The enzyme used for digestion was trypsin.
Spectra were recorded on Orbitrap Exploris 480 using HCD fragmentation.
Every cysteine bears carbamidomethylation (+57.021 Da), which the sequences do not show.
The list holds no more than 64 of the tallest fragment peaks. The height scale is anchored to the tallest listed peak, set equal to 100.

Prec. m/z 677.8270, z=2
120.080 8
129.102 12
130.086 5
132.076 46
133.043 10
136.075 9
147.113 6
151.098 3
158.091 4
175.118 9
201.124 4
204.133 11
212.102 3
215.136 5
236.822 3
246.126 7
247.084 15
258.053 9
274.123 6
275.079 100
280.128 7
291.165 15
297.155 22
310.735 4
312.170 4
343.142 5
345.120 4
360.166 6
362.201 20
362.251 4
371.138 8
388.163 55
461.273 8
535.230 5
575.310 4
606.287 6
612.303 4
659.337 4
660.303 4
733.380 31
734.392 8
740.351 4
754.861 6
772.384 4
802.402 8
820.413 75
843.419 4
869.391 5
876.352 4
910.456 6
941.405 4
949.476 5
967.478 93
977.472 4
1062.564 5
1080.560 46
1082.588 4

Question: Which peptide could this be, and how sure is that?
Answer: NCLFSGTNVASGK [secure, 99%]

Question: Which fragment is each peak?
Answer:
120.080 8 immonium F
129.102 12 y1-H2O
130.086 5 y1-NH3
132.076 46 unassigned
133.043 10 immonium C(cam)
136.075 9 unassigned
147.113 6 y1
151.098 3 unassigned
158.091 4 unassigned
175.118 9 unassigned
201.124 4 unassigned
204.133 11 y2
212.102 3 unassigned
215.136 5 unassigned
236.822 3 unassigned
246.126 7 internal CL-CO
247.084 15 a2
258.053 9 b2-NH3
274.123 6 internal CL
275.079 100 b2
280.128 7 unassigned
291.165 15 y3
297.155 22 unassigned
310.735 4 unassigned
312.170 4 unassigned
343.142 5 unassigned
345.120 4 unassigned
360.166 6 a3
362.201 20 y4
362.251 4 unassigned
371.138 8 b3-NH3
388.163 55 b3
461.273 8 y5
535.230 5 b4
575.310 4 y6
606.287 6 unassigned
612.303 4 unassigned
659.337 4 y7-NH3
660.303 4 unassigned
733.380 31 y8
734.392 8 unassigned
740.351 4 unassigned
754.861 6 unassigned
772.384 4 unassigned
802.402 8 y9-H2O
820.413 75 y9
843.419 4 unassigned
869.391 5 unassigned
876.352 4 unassigned
910.456 6 unassigned
941.405 4 unassigned
949.476 5 y10-H2O
967.478 93 y10
977.472 4 unassigned
1062.564 5 unassigned
1080.560 46 y11
1082.588 4 unassigned

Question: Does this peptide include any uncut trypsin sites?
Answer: Zero missed sites.

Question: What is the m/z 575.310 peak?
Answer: m/z: 575.310 | Ion: y6 | Description: the last 6 residues (NVASGK), charge 1+